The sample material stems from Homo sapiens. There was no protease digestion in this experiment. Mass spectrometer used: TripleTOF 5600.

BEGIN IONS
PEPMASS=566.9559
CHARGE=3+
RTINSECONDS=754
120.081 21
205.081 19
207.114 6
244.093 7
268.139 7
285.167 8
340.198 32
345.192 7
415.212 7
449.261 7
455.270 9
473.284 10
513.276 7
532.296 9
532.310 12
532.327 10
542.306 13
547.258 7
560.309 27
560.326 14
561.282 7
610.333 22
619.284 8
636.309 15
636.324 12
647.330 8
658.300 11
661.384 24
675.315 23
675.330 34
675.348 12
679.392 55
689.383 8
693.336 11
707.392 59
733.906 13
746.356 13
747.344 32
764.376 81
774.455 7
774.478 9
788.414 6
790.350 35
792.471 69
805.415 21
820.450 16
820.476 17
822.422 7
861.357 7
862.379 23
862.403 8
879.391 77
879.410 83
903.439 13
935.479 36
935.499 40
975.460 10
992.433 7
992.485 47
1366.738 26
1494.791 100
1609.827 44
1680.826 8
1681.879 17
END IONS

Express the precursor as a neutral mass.
1697.846 Da, which is the difference m/z − 1.00728 multiplied by 3.

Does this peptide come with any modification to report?
None to report.

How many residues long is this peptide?
14 amino acid residues.

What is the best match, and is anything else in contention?
RKTSSFLDQRFQDA (99%)

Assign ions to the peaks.
imm(F) at 120.081 | y2 at 205.081 | int(DQ) at 244.093 | int(QR) at 285.167 | b6-H2O++ at 345.192 | b4-H2O at 455.270 | b4 at 473.284 | a5 at 532.327 | b5-H2O at 542.306 | b5 at 560.309 | parent-NH3+++ at 561.282 | b10++ at 610.333 | y5-NH3 at 619.284 | y5 at 636.309 | b11-NH3++ at 675.348 | a6 at 679.392 | b6-H2O at 689.383 | b6 at 707.392 | y6-H2O at 746.356 | y6-NH3 at 747.344 | y6 at 764.376 | b13++ at 805.415 | b7 at 820.476 | y7-NH3 at 862.379 | y7 at 879.391 | b8 at 935.499 | y8-NH3 at 975.460 | y8 at 992.485 | b11 at 1366.738 | b12 at 1494.791 | b13 at 1609.827

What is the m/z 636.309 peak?
m/z 636.309 is y5: the last 5 residues (RFQDA), charge 1+.

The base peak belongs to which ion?
It is b12 at m/z 1494.791: the first 12 residues (RKTSSFLDQRFQ), charge 1+.

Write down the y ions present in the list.
y2, y5, y6, y7 and y8.

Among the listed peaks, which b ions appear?
b4, b5, b6, b7, b8, b10, b11, b12 and b13.